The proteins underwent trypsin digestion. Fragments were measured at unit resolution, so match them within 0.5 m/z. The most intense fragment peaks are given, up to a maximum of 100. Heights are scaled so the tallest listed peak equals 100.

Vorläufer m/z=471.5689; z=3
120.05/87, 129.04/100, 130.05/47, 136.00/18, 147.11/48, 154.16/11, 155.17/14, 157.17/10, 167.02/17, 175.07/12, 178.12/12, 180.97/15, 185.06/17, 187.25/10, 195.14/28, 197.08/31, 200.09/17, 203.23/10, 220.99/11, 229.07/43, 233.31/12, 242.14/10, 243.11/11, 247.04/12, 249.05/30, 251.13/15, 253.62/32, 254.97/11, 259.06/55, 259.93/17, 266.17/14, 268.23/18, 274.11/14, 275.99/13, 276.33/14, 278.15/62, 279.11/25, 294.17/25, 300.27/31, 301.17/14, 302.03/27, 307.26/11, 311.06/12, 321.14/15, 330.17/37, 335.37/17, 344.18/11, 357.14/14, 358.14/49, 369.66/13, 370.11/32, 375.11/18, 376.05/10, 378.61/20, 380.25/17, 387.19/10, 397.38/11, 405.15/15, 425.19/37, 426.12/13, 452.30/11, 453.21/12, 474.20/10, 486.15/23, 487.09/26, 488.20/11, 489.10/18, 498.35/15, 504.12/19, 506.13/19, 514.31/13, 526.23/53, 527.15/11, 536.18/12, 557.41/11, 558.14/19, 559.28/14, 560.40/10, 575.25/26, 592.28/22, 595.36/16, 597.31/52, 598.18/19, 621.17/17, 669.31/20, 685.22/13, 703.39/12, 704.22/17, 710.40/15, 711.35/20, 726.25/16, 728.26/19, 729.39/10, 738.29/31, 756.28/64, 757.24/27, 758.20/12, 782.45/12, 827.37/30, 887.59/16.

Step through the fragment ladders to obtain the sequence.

The uncharged mass of the precursor at m/z 471.5689 (3+) is 1411.685 Da.

Reading from the C-terminal end, the y series starts at water plus a proton (19.018):
y1 147.11: +128.09 = K/Q
y2 278.15: +131.04 = M
y3 425.19: +147.04 = F
y4 526.23: +101.04 = T
y5 597.31: +71.08 = A
y6 710.40: +113.09 = L/I
Spacing between the final y ion and MH+: 702.29 = a gap (residues unknown)

b-ion ladder, read starting at the N-terminus, from a single proton (1.007):
b(n) 375.11: +374.10 = a gap (residues unknown)
b(n) 504.12: +129.01 = E
b(n) 575.25: +71.13 = A
b(n) 703.39: +128.14 = K/Q

What the steps support is [gap 374.10]EA(K/Q)LATFM(K/Q); they leave the rest open. Leu and Ile weigh the same, so both are written L.

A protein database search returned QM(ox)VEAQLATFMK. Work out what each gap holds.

- QM(ox)V: calculated 374.162, observed 374.10
Whole peptide: calculated 1411.684 Da, measured 1411.685.

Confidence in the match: 99%
What each peak is: 120.05 = immonium F, 129.04 = y1-H2O, 147.11 = y1, 259.06 = b2-NH3, 278.15 = y2, 357.14 = b3-H2O, 358.14 = b3-NH3, 375.11 = b3, 425.19 = y3, 426.12 = y3 13C, 504.12 = b4, 526.23 = y4, 527.15 = y4 13C, 575.25 = b5, 597.31 = y5, 598.18 = y5 13C, 703.39 = b6, 710.40 = y6